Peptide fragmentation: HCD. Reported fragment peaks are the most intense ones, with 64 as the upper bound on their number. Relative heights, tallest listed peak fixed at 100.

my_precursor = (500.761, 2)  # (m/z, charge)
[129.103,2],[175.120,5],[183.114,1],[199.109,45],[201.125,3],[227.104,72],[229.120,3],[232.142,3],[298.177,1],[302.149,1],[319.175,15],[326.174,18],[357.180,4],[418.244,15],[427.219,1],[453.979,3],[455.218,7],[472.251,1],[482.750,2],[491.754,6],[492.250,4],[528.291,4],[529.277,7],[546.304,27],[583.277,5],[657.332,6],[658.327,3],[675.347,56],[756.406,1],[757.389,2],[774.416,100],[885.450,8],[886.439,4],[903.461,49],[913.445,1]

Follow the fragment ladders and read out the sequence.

The precursor appears at m/z 500.761 with charge 2+; its neutral mass is 999.507 Da.

The y series goes from the C-terminus, and its starting value is water plus a proton (19.018):
y1 175.120: +156.102 = R
y2 232.142: +57.022 = G
y3 319.175: +87.033 = S
y4 418.244: +99.069 = V
y5 546.304: +128.060 = Q
y6 675.347: +129.043 = E
y7 774.416: +99.069 = V
y8 903.461: +129.045 = E
Whole peptide (MH+) minus the last y ion: 97.05 = P

b ladder as read from the N-terminus, with a proton (1.007) as the base:
b2 227.104: +226.097 = a mass that would fit E + P
b3 326.174: +99.070 = V
b4 455.218: +129.044 = E
b5 583.277: +128.059 = Q

The peptide that matches is PEVEQVSGR, with a calculated mass of 999.499 Da.

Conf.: 0.99
Labelled peaks:
y1 +R	175.120
y2 +G	232.142
y3 +S	319.175
y4 +V	418.244
y5 +Q	546.304
y6 +E	675.347
y7 +V	774.416
y8 +E	903.461
b2 +PE	227.104
b3 +V	326.174
b4 +E	455.218
b5 +Q	583.277
y3-17	302.149
y5-18	528.291
y5-17	529.277
y6-18	657.332
y6-17	658.327
y7-18	756.406
y7-17	757.389
y8-18	885.450
y8-17	886.439
a2	199.109
a3	298.177
a4	427.219
p-18(2+)	491.754
p-17(2+)	492.250
int. EV-28	201.125
int. EV	229.120
int. VEQ	357.180